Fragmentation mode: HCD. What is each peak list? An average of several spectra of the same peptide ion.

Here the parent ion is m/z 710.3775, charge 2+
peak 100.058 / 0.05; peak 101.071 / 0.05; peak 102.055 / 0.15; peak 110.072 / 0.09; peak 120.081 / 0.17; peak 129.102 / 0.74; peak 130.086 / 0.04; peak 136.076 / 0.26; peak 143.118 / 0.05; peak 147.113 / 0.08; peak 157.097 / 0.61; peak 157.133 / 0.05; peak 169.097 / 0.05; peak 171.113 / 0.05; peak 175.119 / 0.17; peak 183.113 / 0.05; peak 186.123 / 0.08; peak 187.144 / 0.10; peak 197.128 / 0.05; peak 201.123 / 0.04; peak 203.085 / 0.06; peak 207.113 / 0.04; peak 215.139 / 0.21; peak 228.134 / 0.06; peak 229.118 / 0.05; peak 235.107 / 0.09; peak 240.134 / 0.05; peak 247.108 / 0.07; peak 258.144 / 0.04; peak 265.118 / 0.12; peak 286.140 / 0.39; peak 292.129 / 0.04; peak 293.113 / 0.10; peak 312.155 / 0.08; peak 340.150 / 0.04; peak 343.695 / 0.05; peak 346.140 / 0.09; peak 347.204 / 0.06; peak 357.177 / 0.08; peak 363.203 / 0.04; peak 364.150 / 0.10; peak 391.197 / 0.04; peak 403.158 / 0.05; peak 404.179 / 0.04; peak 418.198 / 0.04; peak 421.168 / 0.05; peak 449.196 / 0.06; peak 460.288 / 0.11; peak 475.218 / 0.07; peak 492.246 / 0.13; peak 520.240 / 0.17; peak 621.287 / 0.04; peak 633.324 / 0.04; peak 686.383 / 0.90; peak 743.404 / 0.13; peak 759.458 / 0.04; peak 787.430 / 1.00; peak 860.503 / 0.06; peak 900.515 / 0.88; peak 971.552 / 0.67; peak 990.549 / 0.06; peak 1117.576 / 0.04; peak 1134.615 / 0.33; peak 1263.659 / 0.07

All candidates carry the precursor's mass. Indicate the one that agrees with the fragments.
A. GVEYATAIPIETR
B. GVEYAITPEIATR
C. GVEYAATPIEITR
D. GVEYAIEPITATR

The answer is GVEYAITPEIATR, option B. How many b and y ions match? 10 for A, 14 for B, 9 for C and 12 for D.

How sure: very high
What each peak is:
m/z 102.055: Imm-E
m/z 129.102: a2
m/z 136.076: Imm-Y
m/z 157.097: b2
m/z 175.119: y1
m/z 187.144: internal IT-CO
m/z 197.128: internal IT-H2O
m/z 201.123: internal VE-CO
m/z 207.113: internal YA-CO
m/z 215.139: internal IT
m/z 229.118: internal VE
m/z 235.107: internal YA
m/z 258.144: a3
m/z 265.118: internal EY-CO
m/z 286.140: b3
m/z 293.113: internal EY
m/z 343.695: y6^2
m/z 346.140: internal EYA-H2O
m/z 347.204: y3
m/z 364.150: internal EYA
m/z 460.288: y4
m/z 492.246: a5
m/z 520.240: b5
m/z 633.324: b6
m/z 686.383: y6
m/z 787.430: y7
m/z 900.515: y8
m/z 971.552: y9
m/z 1134.615: y10
m/z 1263.659: y11